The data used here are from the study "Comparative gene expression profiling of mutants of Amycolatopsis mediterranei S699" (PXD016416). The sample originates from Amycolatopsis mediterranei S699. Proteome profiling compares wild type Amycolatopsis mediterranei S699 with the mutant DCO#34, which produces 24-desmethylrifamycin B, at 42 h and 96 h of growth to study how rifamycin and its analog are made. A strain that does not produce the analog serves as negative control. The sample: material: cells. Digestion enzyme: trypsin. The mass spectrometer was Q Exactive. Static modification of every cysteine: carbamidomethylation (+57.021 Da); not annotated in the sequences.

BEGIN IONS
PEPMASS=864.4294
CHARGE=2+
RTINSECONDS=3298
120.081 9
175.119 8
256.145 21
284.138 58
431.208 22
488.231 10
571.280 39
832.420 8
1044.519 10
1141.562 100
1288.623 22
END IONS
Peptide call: GVPWFPPDVDAWSVR (prob. 0.90)
PTMs: none
Chemical formula: C83H114N20O21
Error: -1.4 ppm
Intensity explained: 97%
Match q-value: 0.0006
Protein match: DinB family protein (RAM_06150, A0A9R0NSA8)
Location: 127-141
Taxon: Amycolatopsis mediterranei
Neutral mass: 1726.844 Da
Residues whose order the peaks leave open: G1-W4, P7-D8, V9-V14
Annotation: 175.119: y1; 832.420: y7; 1044.519: y9; 1141.562: y10; 571.280: y10++; 1288.623: y11; 256.145: internal PW-CO; 284.138: internal PW; 431.208: internal PWF; 120.081: immonium F